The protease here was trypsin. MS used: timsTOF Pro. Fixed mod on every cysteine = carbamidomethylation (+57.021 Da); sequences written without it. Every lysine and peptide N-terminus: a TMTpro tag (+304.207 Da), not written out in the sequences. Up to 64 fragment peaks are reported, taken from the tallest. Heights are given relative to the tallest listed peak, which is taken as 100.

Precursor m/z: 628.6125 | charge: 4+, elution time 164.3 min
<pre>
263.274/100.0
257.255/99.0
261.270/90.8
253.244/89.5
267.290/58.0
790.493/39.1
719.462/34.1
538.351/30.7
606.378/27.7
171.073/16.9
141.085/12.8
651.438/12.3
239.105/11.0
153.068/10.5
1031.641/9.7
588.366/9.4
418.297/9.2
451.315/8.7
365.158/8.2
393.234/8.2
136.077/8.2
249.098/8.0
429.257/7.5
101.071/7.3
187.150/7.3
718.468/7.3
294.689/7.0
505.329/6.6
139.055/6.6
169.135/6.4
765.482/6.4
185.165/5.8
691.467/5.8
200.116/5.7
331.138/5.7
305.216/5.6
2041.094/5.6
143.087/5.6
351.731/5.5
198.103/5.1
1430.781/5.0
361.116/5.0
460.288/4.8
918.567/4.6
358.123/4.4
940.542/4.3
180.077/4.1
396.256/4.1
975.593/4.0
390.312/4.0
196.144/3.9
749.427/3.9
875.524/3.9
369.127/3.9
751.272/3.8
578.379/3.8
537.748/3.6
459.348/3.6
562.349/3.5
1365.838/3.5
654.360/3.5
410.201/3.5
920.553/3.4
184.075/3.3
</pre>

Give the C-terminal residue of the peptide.
Lysine, K.

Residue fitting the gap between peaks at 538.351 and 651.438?
Subtraction gives 113.087, which matches the residue mass of leucine or isoleucine (L/I) (113.084).

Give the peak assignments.
101.071 = Q immonium, 305.216 = whole tag, 418.297 = b1, 451.315 = y1, 505.329 = b2, 538.351 = y2, 578.379 = a3, 588.366 = b3-H2O, 606.378 = b3, 651.438 = y3, 691.467 = a4, 719.462 = b4, 765.482 = y4, 790.493 = b5, 875.524 = y5-H2O, 918.567 = b6, 975.593 = y6-NH3, 1031.641 = b7

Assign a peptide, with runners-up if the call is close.
  ISTLAQLNCTLVQNLSK [0.99]

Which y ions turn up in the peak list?
y1, y2, y3 and y4.

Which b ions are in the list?
b1, b2, b3, b4, b5, b6 and b7.

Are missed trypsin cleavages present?
It has none.

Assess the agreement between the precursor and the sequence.
That is an error of -7.1 ppm, since the calculated m/z is 628.6170.